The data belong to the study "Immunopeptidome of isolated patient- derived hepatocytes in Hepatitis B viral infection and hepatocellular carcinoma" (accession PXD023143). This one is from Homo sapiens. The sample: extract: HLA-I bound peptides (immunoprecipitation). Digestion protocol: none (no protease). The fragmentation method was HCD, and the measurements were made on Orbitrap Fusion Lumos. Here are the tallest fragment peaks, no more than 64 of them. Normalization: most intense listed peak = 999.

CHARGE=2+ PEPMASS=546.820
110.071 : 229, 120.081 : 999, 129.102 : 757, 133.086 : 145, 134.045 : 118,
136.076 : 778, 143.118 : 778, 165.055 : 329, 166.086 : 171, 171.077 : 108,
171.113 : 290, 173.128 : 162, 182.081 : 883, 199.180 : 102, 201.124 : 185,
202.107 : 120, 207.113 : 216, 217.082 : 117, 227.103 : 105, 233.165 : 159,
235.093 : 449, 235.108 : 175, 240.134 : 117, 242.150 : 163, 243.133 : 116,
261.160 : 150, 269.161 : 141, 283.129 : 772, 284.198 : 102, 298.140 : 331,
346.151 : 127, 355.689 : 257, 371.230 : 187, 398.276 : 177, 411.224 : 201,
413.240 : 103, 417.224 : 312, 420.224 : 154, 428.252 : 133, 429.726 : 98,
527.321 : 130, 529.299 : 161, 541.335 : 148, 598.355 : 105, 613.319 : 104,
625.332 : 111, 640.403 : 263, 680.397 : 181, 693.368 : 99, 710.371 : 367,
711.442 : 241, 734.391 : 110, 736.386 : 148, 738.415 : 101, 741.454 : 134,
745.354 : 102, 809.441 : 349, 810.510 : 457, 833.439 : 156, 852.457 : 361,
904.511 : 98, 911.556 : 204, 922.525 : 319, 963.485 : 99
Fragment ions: y1 = 182.081; y2 = 283.129; y6 = 680.397; y7 = 809.441; y8 = 922.525; b2 = 171.113; b3 = 284.198; b4 = 413.240; b5 = 541.335; b6 = 598.355; b7 = 711.442; b8 = 810.510; b9 = 911.556; y8-H2O = 904.511; a2 = 143.118; int(IEK) = 371.230; int(KGLV) = 398.276; int(IEKG) = 428.252; immonium Y = 136.076
Candidate peptides:
  GIIEKGLVTY [0.99]
Formula: C51H85N11O15
Matched intensity: 41%
Order taken from the database: G1-I2